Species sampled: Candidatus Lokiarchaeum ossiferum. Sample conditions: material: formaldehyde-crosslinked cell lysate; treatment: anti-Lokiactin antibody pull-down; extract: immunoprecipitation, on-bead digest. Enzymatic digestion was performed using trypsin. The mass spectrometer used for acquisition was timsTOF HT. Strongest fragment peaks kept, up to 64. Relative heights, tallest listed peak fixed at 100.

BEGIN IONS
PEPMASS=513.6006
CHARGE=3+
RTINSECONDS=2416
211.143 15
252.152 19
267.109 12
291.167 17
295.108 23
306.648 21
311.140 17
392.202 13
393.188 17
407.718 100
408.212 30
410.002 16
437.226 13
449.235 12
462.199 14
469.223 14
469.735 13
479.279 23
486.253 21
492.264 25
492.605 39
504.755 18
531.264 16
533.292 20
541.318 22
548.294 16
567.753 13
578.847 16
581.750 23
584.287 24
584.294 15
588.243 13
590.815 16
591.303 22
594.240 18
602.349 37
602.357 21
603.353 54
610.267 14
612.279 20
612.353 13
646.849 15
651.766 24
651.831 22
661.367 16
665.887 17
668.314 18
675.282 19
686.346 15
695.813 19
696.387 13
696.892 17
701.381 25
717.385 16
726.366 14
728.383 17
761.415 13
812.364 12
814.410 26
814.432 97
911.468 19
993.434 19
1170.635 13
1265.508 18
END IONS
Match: M[Oxidation]VIDHLPDPITGSK - near certain
Mods: oxidation on M1; Molecular formula: C67H111N17O22S; Mass error: -0.7 ppm; Bonds covered: 7 of 13; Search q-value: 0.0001; Species: Candidatus Lokiarchaeum; Order not fixed by the main ion series: I3-H5, P9-T11, G12-K14
Peak labels: 291.167: y_3, 306.648: b_5++, 407.718: y_8++, 469.223: b_8++, 584.287: a_5, 602.349: y_6, 612.279: b_5, 646.849: y_12++, 661.367: b_6-CH4SO, 696.387: y_13++, 696.892: y_13++ 13C, 717.385: y_7, 814.432: y_8